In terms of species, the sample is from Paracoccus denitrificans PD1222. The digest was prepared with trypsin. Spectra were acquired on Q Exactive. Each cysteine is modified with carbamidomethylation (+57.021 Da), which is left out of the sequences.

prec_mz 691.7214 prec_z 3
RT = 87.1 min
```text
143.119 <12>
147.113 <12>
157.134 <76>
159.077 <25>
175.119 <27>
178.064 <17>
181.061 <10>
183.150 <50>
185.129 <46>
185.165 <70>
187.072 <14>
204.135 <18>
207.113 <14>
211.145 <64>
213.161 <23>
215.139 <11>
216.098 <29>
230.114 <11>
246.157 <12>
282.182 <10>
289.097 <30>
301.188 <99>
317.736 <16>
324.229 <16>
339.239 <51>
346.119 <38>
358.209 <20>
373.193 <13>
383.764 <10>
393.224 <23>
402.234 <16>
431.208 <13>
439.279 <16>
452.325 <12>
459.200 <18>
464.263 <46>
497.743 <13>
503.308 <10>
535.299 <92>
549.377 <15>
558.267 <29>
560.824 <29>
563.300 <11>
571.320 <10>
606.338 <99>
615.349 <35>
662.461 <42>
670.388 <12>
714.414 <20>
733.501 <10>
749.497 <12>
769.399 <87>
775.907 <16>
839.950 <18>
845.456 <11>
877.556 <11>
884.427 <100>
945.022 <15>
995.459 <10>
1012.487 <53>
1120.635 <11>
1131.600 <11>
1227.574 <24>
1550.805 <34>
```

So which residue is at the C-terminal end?
R = arginine.

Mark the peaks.
175.119,y1
246.157,y2
393.224,y3
464.263,y4
535.299,y5
606.338,y6
769.399,y7
884.427,y8
1012.487,y9
1227.574,y11
1550.805,y14
775.907,y14++
839.950,y15++
945.022,y17++
185.129,b2
282.182,b3
733.501,b7
995.459,y9-NH3
497.743,y9-H2O++
157.134,a2
183.150,internal-PL-CO
211.145,internal-PL
216.098,internal-SQ
324.229,internal-PLI
339.239,internal-PLK
452.325,internal-LKPL
549.377,internal-PLKPL
662.461,internal-PLKPLI

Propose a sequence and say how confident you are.
LAPLKPLISQQDYAAAFAR
P(correct): 0.99
Runners-up: -